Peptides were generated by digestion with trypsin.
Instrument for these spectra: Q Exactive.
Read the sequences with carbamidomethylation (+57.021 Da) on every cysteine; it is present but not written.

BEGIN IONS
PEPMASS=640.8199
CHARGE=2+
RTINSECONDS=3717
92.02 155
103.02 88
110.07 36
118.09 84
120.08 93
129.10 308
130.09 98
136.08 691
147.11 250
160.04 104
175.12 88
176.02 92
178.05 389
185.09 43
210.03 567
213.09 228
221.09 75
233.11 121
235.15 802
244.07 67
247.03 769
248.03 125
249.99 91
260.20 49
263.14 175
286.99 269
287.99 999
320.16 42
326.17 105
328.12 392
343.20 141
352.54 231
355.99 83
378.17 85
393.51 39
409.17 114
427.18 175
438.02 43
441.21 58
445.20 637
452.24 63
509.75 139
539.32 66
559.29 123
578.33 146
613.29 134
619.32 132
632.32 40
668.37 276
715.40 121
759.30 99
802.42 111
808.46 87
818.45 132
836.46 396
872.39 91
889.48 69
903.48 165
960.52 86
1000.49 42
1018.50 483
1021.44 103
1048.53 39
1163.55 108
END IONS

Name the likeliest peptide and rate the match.
1. YVDTSHGNFLK	near certain

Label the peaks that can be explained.
110.07	H immonium
120.08	F immonium
129.10	y1-H2O
130.09	y1-NH3
136.08	Y immonium
147.11	y1
235.15	a2
260.20	y2
263.14	b2
378.17	b3
452.24	y8 2+
509.75	y9 2+
559.29	y10 2+
578.33	y5
632.32	precursor-NH3 2+
715.40	y6
802.42	y7
903.48	y8
1000.49	y9-H2O
1018.50	y9
1021.44	b9

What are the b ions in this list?
b2, b3 and b9.

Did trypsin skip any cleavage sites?
Missed cleavages: none.

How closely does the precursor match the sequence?
The calculated value is m/z 640.8171, and the resulting error is +4.3 ppm.